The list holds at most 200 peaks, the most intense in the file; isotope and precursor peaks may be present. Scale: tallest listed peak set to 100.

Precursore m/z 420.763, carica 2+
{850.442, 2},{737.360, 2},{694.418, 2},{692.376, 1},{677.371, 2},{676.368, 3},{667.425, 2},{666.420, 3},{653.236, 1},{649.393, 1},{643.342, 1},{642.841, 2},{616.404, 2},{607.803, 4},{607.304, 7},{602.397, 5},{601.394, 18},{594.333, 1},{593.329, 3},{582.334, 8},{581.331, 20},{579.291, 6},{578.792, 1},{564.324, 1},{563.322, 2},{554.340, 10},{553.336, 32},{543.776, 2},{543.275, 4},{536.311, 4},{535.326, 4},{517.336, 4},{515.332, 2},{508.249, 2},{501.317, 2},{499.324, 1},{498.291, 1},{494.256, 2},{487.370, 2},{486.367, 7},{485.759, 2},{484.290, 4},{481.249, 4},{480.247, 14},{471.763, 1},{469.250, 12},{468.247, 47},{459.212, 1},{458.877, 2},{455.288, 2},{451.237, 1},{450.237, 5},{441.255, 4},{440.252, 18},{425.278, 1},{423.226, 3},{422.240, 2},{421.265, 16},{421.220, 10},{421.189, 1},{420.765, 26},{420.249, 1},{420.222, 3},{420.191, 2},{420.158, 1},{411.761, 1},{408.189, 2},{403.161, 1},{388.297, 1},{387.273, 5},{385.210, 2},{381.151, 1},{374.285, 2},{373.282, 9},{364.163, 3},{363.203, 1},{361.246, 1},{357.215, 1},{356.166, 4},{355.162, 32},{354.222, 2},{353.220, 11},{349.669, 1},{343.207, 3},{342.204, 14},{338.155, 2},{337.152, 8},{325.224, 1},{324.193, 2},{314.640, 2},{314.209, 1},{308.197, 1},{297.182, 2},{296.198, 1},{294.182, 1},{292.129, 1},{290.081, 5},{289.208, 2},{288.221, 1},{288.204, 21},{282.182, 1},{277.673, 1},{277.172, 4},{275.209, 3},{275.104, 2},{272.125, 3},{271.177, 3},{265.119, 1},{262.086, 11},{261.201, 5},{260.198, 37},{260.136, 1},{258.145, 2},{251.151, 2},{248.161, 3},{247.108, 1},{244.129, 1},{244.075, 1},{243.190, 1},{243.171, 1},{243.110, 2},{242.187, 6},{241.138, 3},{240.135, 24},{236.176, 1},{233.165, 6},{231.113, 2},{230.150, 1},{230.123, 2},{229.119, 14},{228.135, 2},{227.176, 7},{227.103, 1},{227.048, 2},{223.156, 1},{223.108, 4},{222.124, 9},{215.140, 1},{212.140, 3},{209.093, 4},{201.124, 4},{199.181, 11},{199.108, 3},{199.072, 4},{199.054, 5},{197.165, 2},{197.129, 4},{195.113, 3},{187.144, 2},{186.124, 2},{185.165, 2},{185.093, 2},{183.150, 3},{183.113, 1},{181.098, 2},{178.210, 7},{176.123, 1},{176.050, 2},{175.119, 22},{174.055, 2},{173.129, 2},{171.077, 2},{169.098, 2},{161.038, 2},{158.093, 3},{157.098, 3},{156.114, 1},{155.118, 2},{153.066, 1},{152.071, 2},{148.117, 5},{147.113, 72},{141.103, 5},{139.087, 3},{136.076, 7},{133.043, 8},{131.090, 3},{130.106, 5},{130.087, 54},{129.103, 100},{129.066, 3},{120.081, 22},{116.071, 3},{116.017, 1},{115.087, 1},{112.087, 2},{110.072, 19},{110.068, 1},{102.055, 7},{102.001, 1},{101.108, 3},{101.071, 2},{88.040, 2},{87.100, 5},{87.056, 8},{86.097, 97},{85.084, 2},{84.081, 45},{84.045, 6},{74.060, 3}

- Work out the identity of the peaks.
  - y1-H2O, 129.103
- immonium L/I, 86.097
- y1, 147.113
- y1-NH3, 130.087
- b4, 468.247
- immonium K-NH3, 84.081
- y2, 260.198
- b3, 355.162
- a5, 553.336
- parent++, 420.765
- b2, 240.135
- b5, 581.331
- a4, 440.252
- y5, 601.394
- parent++ 13C, 421.265
- int N(deam)L, 229.119
- int N(deam)LI, 342.204
- b4 13C, 469.250
- int LI-CO, 199.181
- a5 13C, 554.340
- b2-H2O, 222.124
- y3, 373.282
- b5 13C, 582.334
- b3-H2O, 337.152
- y4, 486.367
- int LI, 227.176
- immonium E, 102.055
- a1, 84.045
- y2-H2O, 242.187
- immonium L/I 13C, 87.100
- y5 13C, 602.397
- y1-H2O 13C, 130.106
- y2 13C, 261.201
- b4-H2O, 450.237
- y1 13C, 148.117
- int N(deam)L-CO, 201.124
- b3 13C, 356.166
- b2-NH3, 223.108
- a4 13C, 441.255
- int N(deam)LI 13C, 343.207
- a6, 666.420
- a2, 212.140
- y1-NH3 13C, 131.090
- immonium K, 101.108
- b2 13C, 241.138
- y3 13C, 374.285
- y4 13C, 487.370
- a6 13C, 667.425
- immonium K-NH3 13C, 85.084
- b5-H2O, 563.322
- int N(deam)LII, 455.288
- b3-H2O 13C, 338.155
- b6, 694.418
- int N(deam)L 13C, 230.123
- int KN(deam), 244.129
- y2-NH3, 243.171
- b4-H2O 13C, 451.237
- int KN(deam)L, 357.215
- b5-H2O 13C, 564.324
- y2-H2O 13C, 243.190
- parent-H2O++, 411.761

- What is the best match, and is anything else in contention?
  (pyro)-EKN(deam)LIIK (secure)

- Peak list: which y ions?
  y1, y2, y3, y4 and y5.

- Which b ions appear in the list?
  b2, b3, b4, b5 and b6.

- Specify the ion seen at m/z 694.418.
  At m/z 694.418 the ion is b6, which denotes the first 6 residues (EKNLII), charge 1+.